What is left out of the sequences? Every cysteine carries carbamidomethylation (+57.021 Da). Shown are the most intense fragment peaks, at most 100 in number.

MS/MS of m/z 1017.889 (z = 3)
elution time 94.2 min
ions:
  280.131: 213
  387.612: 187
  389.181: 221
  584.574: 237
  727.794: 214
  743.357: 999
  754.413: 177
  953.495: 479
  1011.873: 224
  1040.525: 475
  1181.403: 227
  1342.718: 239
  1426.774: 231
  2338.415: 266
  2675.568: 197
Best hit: QAPAPTVIRDPPSITPAVK(lac)SPLPGPSEEK 0.35
Measured neutral mass: 3050.645 Da
Assigned peaks:
280.131 b3-NH3
743.357 y7
953.495 y9
1011.873 p-H2O(3+)
1040.525 y10
1342.718 y25(2+)
1426.774 y27(2+)

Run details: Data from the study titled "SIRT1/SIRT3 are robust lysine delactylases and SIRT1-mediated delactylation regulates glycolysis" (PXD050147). The sample originates from Homo sapiens. Experimental condition: strain: HepG2; material: cells; health: hepatoblastoma; genotype: SIRT1 knockout; extract: lysine lactylation peptide enrichment (pan anti-Kla). Protease used: trypsin. Spectra were recorded on Q Exactive HF using HCD fragmentation.